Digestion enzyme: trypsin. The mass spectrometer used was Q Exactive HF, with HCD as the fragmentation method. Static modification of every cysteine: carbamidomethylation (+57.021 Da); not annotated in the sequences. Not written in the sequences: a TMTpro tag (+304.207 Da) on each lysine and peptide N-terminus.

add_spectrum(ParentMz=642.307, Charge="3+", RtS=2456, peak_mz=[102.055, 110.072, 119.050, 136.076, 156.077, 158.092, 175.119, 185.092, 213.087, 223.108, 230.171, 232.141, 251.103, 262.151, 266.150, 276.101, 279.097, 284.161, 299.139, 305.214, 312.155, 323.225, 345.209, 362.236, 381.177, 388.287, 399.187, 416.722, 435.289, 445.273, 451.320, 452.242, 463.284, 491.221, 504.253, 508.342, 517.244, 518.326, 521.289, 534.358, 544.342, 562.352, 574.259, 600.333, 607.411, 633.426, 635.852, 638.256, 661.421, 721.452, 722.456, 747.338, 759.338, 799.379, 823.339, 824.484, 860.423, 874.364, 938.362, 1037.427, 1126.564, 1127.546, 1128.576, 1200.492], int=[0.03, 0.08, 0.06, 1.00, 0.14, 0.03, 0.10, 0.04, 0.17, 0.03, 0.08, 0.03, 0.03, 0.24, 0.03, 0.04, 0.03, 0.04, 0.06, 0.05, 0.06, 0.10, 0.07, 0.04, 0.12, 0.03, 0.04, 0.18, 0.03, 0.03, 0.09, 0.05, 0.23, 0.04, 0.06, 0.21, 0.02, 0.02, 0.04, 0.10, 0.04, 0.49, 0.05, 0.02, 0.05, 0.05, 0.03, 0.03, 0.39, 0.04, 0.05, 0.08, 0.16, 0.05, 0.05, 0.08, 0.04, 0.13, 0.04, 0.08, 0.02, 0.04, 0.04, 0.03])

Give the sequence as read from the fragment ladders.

A neutral mass of 1923.899 Da follows from the precursor at m/z 642.307 with charge 3+.

y series, reading in from the C-terminus, initial value water plus a proton (19.018):
y1 175.119: +156.101 = R
y2 262.151: +87.032 = S
y4 491.221: +229.070 = perhaps D + N (order unknown)
y5 638.256: +147.035 = M(+15.99)
y7 823.339: +185.083 = perhaps A + N, or G + Q (order unknown)
y8 938.362: +115.023 = D
From the last y ion to the whole peptide (MH+): 986.54 = residues left unassigned

Here is the b series, read from the N-terminus and starting from a proton (1.007):
b1 362.236: +361.229 = G with the terminal +304.21
b2 463.284: +101.048 = T
b3 562.352: +99.068 = V
b4 661.421: +99.069 = V
b5 824.484: +163.063 = Y

Between the cleavages of b 824.484 and y 938.362, by the precursor mass: 163.07 = Y

Result: GTVVYYD[gap 185.083]M(+15.99)[gap 229.070]SR, incomplete where a mass is shown.

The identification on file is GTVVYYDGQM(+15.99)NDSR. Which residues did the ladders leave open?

The gap of 185.083 is GQ, calculated 185.080.
The gap of 229.070 is ND, calculated 229.070.
Its calculated mass is 1923.896 Da, and the precursor gives 1923.899.

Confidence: 99%
Peak assignments:
| m/z | ion |
|---|---|
| 175.119 | y1 |
| 262.151 | y2 |
| 491.221 | y4 |
| 638.256 | y5 |
| 823.339 | y7 |
| 938.362 | y8 |
| 362.236 | b1 |
| 463.284 | b2 |
| 562.352 | b3 |
| 661.421 | b4 |
| 824.484 | b5 |
| 158.092 | y1-17 |
| 574.259 | y5-64 |
| 759.338 | y7-64 |
| 874.364 | y8-64 |
| 1037.427 | y9-64 |
| 1200.492 | y10-64 |
| 445.273 | b2-18 |
| 544.342 | b3-18 |
| 435.289 | a2 |
| 534.358 | a3 |
| 633.426 | a4 |
| 251.103 | int(YD-28) |
| 276.101 | int(QM(+15.99)) |
| 279.097 | int(YD) |
| 136.076 | immonium Y |
| 305.214 | tag ion |